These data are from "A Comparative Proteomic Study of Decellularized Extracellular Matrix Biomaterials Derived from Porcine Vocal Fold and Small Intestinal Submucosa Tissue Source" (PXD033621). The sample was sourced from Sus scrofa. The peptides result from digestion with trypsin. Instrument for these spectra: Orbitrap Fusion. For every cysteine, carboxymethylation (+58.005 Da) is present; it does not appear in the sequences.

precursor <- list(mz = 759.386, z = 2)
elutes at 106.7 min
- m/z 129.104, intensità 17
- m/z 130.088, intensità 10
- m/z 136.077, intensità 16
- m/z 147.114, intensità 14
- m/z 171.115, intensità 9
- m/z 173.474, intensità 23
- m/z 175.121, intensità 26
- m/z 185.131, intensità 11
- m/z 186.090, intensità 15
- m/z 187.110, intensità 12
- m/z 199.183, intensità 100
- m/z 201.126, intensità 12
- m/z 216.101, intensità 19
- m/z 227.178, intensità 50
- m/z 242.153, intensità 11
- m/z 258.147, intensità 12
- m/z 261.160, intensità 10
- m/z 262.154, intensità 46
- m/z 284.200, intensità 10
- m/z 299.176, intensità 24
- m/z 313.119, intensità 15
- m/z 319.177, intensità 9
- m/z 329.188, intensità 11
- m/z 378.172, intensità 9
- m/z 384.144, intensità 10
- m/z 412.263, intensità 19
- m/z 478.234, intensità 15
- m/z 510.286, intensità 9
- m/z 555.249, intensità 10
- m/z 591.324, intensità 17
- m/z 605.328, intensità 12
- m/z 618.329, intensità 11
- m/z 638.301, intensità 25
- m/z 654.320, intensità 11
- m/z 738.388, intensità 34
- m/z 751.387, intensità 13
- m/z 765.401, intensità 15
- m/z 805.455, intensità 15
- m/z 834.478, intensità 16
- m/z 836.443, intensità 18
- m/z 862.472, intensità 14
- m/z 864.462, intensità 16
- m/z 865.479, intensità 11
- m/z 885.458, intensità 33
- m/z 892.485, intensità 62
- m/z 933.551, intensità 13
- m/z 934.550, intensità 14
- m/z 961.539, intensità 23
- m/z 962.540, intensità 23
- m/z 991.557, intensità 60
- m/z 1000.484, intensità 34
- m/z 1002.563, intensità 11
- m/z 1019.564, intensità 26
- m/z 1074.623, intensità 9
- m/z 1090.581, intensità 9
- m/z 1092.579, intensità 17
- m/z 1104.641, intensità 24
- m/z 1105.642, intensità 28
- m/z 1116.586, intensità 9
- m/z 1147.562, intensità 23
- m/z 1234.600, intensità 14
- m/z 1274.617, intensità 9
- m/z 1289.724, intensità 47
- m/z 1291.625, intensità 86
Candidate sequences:
#1 LLGSFDFFITDSR | 0.99
Modifications: none
Theoretical neutral mass: 1516.7562 Da
Matched intensity: 28%
Precursor neutral mass: 1516.757 Da
What each peak is: 175.121 [y1] | 262.154 [y2] | 478.234 [y4] | 738.388 [y6] | 885.458 [y7] | 1000.484 [y8] | 1147.562 [y9] | 227.178 [b2] | 284.200 [b3] | 199.183 [a2] | 258.147 [int LGS]